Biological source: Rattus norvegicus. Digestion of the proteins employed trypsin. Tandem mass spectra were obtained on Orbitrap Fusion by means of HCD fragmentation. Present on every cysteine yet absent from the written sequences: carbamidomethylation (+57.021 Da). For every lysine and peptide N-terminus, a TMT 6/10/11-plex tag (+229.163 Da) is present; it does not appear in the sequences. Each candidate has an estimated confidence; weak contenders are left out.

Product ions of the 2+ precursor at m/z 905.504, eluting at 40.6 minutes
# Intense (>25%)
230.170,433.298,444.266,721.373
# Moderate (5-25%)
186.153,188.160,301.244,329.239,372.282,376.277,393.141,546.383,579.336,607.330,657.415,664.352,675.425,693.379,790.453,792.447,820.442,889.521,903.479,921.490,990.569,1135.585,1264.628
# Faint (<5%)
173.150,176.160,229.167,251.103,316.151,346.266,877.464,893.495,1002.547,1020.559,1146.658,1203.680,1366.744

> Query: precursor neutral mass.
Using (m/z − 1.00728) × 2, the mass is 1808.993 Da.

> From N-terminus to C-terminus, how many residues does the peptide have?
The peptide has 13 residues.

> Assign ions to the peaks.
376.277 y(1), 433.298 y(2), 546.383 y(3), 675.425 y(4), 790.453 y(5), 889.521 y(6), 990.569 y(7), 1146.658 y(9), 1203.680 y(10), 1366.744 y(11), 329.239 b(1), 444.266 b(2), 607.330 b(3), 664.352 b(4), 721.373 b(5), 820.442 b(6), 921.490 b(7), 1020.559 b(8), 1135.585 b(9), 1264.628 b(10), 657.415 y(4)-H2O, 903.479 b(7)-H2O, 1002.547 b(8)-H2O, 301.244 a(1), 579.336 a(3), 693.379 a(5), 792.447 a(6), 893.495 a(7), 316.151 int(TVD), 393.141 int(DYGG), 230.170 cleaved tag

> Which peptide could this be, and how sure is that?
1. VDYGGVTVDELGK (firm, 99%)